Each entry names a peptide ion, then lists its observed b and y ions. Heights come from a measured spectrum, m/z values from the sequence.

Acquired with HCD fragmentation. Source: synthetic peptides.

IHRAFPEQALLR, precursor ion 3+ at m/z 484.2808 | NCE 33
```
175.1190 = 490 = y(1)
239.6479 = 20 = b(4)^2
251.1503 = 120 = b(2)
288.2030 = 230 = y(2)
313.1821 = 340 = b(5)^2
361.7085 = 150 = b(6)^2
401.2871 = 330 = y(3)
407.2514 = 90 = b(3)
413.7427 = 170 = y(7)^2
426.2298 = 150 = b(7)^2
472.3242 = 789 = y(4)
478.2885 = 180 = b(4)
490.2591 = 90 = b(8)^2
525.7776 = 80 = b(9)^2
600.3828 = 949 = y(5)
600.8460 = 350 = y(10)^2
625.3569 = 999 = b(5)
669.3755 = 949 = y(11)^2
729.4254 = 410 = y(6)
826.4781 = 360 = y(7)
851.4523 = 300 = b(7)
1044.5836 = 70 = y(9)
```

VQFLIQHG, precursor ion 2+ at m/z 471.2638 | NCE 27
```
213.0982 = 280 = y(2)
228.1343 = 569 = b(2)
284.1661 = 20 = y(5)^2
341.1568 = 150 = y(3)
375.2027 = 120 = b(3)
421.7296 = 50 = y(7)^2
454.2408 = 220 = y(4)
488.2867 = 20 = b(4)
567.3250 = 230 = y(5)
714.3933 = 999 = y(6)
842.4519 = 50 = y(7)
```

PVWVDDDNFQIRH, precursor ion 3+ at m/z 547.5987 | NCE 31
```
156.0768 = 769 = y(1)
197.1284 = 959 = b(2)
213.1346 = 60 = y(3)^2
277.1639 = 40 = y(4)^2
312.1779 = 629 = y(2)
350.6981 = 150 = y(5)^2
383.2078 = 400 = b(3)
407.7196 = 170 = y(6)^2
425.2619 = 629 = y(3)
465.2330 = 90 = y(7)^2
482.2762 = 170 = b(4)
522.7465 = 150 = y(8)^2
553.3205 = 799 = y(4)
580.2599 = 460 = y(9)^2
597.3031 = 130 = b(5)
629.7942 = 509 = y(10)^2
700.3889 = 320 = y(5)
712.3301 = 110 = b(6)
722.8339 = 999 = y(11)^2
743.3597 = 20 = b(12)^2
772.3680 = 180 = y(12)^2
814.4318 = 260 = y(6)
827.3570 = 170 = b(7)
929.4588 = 150 = y(7)
941.4000 = 130 = b(8)
1044.4857 = 190 = y(8)
1088.4684 = 30 = b(9)
1159.5127 = 729 = y(9)
1258.5811 = 240 = y(10)
```